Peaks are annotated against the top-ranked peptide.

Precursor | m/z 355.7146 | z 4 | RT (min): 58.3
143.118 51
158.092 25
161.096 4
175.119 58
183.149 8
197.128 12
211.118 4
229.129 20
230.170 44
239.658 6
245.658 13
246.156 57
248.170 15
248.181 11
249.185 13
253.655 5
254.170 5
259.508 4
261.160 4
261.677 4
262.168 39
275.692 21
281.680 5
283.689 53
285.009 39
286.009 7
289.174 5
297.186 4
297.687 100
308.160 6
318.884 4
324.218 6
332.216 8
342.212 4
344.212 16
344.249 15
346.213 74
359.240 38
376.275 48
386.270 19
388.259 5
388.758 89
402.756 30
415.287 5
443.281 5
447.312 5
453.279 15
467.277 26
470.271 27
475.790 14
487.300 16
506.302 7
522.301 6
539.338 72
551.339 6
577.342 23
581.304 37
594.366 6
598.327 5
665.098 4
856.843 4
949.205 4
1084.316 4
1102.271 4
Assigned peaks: 175.119 = y1, 246.156 = y2, 359.240 = y3, 487.300 = y4, 386.270 = b1, 262.168 = b2^2, 594.366 = b3, 297.687 = b3^2, 346.213 = b4^2, 402.756 = b5^2, 467.277 = b6^2, 158.092 = y1-NH3, 229.129 = y2-NH3, 342.212 = y3-NH3, 470.271 = y4-NH3, 598.327 = y5-H2O, 506.302 = b2-NH3, 253.655 = b2-NH3^2, 577.342 = b3-NH3, 289.174 = b3-NH3^2, 522.301 = b7-H2O^2, 230.170 = cleaved tag
ID: (tmt)-RHAPIEQLAR [confident]
Modified residues: a TMT 6/10/11-plex tag on the N-terminus
Chemical formula: C59[13C]4H107N20[15N]O16
Theoretical neutral mass: 1418.8309 Da
Bonds covered: 9 of 9
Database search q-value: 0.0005
Taxon: Homo sapiens
Neutral mass: 1418.829 Da
Residues the ladder does not order: none

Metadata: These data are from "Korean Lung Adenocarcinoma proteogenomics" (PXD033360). Organism(s): Homo sapiens. Experimental condition: material: lung tissue; clinical group: never-smoker lung adenocarcinoma without EGFR or ALK alteration; extract: tryptic peptides, high-pH reversed-phase fraction, global proteome; fraction: 12. For digestion, trypsin was used. Acquisition: HCD on Q Exactive.